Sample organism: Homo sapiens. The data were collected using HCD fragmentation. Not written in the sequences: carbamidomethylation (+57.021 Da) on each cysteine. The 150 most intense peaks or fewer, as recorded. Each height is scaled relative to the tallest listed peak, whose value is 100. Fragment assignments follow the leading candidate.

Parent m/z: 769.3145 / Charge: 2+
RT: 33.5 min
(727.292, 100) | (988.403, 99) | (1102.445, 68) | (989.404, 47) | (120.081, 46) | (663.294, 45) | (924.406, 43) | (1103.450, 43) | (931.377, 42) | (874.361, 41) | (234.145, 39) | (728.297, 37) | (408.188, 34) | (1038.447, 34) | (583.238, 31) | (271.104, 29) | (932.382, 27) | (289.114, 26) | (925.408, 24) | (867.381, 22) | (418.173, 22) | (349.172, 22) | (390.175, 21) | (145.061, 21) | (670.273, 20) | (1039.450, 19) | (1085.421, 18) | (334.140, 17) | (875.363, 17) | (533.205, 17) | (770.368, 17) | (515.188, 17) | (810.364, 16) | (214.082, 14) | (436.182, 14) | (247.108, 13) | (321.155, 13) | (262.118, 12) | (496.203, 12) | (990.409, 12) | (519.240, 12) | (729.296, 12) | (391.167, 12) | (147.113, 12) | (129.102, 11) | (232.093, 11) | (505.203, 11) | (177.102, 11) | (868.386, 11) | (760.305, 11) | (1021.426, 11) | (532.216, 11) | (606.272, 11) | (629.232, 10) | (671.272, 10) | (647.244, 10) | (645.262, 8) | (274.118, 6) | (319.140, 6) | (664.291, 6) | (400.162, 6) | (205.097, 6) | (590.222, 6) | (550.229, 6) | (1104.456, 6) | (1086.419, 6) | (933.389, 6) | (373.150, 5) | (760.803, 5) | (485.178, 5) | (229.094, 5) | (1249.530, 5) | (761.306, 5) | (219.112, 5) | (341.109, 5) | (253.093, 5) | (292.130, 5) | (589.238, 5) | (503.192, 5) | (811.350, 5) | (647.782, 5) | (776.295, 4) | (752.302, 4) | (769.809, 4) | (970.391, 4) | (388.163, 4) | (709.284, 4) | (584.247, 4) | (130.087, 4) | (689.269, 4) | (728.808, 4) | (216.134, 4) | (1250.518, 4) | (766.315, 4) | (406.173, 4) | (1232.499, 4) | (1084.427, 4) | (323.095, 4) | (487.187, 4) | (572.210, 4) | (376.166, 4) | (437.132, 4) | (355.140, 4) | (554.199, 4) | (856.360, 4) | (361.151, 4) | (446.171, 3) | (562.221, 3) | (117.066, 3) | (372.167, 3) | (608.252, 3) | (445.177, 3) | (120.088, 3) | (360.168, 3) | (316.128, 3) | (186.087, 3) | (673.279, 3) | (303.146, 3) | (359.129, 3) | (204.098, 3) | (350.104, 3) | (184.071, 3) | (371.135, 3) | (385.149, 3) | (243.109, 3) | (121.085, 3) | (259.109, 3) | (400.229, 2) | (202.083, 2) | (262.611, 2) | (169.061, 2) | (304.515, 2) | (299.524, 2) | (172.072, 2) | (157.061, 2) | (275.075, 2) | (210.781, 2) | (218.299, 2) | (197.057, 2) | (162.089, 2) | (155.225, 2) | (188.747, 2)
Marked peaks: 147.113 -> y1 +K, 234.145 -> y2 +S, 349.172 -> y3 +D, 496.203 -> y4 +M(+15.99), 583.238 -> y5 +S, 670.273 -> y6 +S, 727.292 -> y7 +G, 874.361 -> y8 +F, 931.377 -> y9 +G, 988.403 -> y10 +G, 1102.445 -> y11 +N, 145.061 -> b2 +SG, 232.093 -> b3 +S, 289.114 -> b4 +G, 436.182 -> b5 +F, 550.229 -> b6 +N, 129.102 -> y1-H2O, 130.087 -> y1-NH3, 216.134 -> y2-H2O, 519.240 -> y5-CH4SO, 606.272 -> y6-CH4SO, 663.294 -> y7-CH4SO, 709.284 -> y7-H2O, 810.364 -> y8-CH4SO, 867.381 -> y9-CH4SO, 924.406 -> y10-CH4SO, 970.391 -> y10-H2O, 1038.447 -> y11-CH4SO, 1084.427 -> y11-H2O, 1085.421 -> y11-NH3, 1232.499 -> y12-NH3, 645.262 -> y13-NH3^2, 214.082 -> b3-H2O, 271.104 -> b4-H2O, 418.173 -> b5-H2O, 532.216 -> b6-H2O, 589.238 -> b7-H2O, 590.222 -> b7-NH3, 647.244 -> b8-NH3, 117.066 -> a2, 204.098 -> a3, 408.188 -> a5, 760.305 -> precursor-H2O^2, 172.072 -> int(NG), 177.102 -> int(GF-CO), 184.071 -> int(GSG-H2O), 202.083 -> int(GSG), 205.097 -> int(GF), 229.094 -> int(NGG), 262.118 -> int(FN), 274.118 -> int(SGF-H2O), 292.130 -> int(SGF), 319.140 -> int(GFN), 350.104 -> int(SM(+15.99)D), 406.173 -> int(SGFN), 437.132 -> int(SSM(+15.99)D), 120.081 -> imm. F, 121.085 -> imm. F M+1, 584.247 -> y5 M+1, 664.291 -> y7-CH4SO M+1, 671.272 -> y6 M+1, 728.297 -> y7 M+1, 729.296 -> y7 M+2, 760.803 -> precursor-H2O^2 M+1, 761.306 -> precursor-H2O^2 M+2, 868.386 -> y9-CH4SO M+1, 875.363 -> y8 M+1, 925.408 -> y10-CH4SO M+1, 932.382 -> y9 M+1, 933.389 -> y9 M+2, 989.404 -> y10 M+1, 990.409 -> y10 M+2, 1039.450 -> y11-CH4SO M+1, 1086.419 -> y11-NH3 M+1, 1103.450 -> y11 M+1, 1104.456 -> y11 M+2
Sequence: SGSGFNGGFGSSM(+15.99)DSK
Probability correct: 99%
Other possibilities: none in contention
Mods: oxidation on M13; Molecular formula: C62H92N18O26S; Error: -0.4 ppm; Bonds covered: 14 of 15; Source protein: TAR DNA-binding protein 43 (TARDBP, Q13148); Residues: 393-408; Species: Homo sapiens